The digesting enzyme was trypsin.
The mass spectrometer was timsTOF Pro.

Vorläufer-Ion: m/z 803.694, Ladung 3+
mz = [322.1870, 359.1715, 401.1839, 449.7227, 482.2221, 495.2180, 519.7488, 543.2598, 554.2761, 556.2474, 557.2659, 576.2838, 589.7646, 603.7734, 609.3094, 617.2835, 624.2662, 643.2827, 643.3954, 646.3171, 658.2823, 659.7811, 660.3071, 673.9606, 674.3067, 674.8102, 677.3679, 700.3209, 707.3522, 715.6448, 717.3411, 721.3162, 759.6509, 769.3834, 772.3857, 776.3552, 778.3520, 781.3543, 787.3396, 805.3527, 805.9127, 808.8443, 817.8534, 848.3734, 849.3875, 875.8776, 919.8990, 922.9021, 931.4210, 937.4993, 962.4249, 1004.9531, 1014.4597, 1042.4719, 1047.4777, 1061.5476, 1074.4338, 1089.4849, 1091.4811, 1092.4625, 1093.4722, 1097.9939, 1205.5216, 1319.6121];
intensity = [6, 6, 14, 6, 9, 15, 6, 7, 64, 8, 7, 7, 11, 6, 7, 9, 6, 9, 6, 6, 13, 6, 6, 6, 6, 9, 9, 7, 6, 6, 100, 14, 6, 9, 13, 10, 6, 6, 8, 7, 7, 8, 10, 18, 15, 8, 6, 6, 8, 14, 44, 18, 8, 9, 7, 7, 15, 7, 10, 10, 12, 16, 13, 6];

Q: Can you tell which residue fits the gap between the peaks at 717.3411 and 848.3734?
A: Observed difference: 131.0323. Matching residue: methionine (M). Residue mass: 131.0405.

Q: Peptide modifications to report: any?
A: No, none to report.

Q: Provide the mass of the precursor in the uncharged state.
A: Mass (neutral) 2408.060 Da, computed as (m/z − 1.00728) × 3.

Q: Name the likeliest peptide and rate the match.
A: DVWFLDHEYLENMYTMFR (0.99)

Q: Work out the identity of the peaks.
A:
- 322.1870: y2
- 554.2761: y4
- 717.3411: y5
- 359.1715: y5++
- 848.3734: y6
- 962.4249: y7
- 1091.4811: y8
- 931.4210: y14++
- 1004.9531: y15++
- 1097.9939: y16++
- 401.1839: b3
- 776.3552: b6
- 1042.4719: b8
- 1205.5216: b9
- 781.3543: b12++
- 700.3209: y5-NH3
- 1074.4338: y8-NH3
- 808.8443: y12-NH3++
- 922.9021: y14-NH3++
- 1089.4849: y16-NH3++
- 919.8990: b14-NH3++
- 495.2180: int. LDHE
- 543.2598: int. HEYL